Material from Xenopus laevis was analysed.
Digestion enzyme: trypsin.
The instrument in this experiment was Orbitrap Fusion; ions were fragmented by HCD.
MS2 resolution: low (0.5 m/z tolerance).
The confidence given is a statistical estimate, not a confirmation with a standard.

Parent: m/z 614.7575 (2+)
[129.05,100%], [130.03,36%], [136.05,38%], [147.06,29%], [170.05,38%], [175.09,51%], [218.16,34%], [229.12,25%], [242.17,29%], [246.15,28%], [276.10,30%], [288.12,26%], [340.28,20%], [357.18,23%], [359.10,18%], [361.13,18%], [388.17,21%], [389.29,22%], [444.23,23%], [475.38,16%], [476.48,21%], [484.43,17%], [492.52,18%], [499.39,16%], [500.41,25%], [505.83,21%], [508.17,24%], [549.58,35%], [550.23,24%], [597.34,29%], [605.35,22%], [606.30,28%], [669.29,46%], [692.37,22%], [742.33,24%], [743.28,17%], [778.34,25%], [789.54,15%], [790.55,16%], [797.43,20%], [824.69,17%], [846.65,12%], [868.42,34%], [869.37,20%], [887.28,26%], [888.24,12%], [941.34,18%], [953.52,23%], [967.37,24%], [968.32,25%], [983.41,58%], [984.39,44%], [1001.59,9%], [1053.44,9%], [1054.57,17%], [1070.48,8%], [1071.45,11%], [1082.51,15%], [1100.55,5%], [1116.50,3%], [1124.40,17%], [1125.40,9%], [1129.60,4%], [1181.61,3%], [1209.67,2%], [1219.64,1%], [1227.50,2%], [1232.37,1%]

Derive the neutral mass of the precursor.
The m/z less the proton mass (1.00728), all multiplied by 2, is 1227.500 Da.

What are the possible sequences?
NMDAQYEMAR, probability 0.99

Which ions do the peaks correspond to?
y8 983.41
y1 175.09
y5 669.29
y8 isotope 984.39
immonium Y 136.05
a2 218.16
y7 868.42
y2 or b2 246.15
y2-NH3 or b2-NH3 229.12
y6 797.43
y7 isotope 869.37
y3-H2O 359.10
b3 361.13

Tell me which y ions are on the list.
y1, y5, y6, y7 and y8.

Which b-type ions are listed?
b3.

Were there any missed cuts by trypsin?
None were missed.

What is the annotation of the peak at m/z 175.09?
The ion y1 accounts for m/z 175.09: the last residue (R), charge 1+.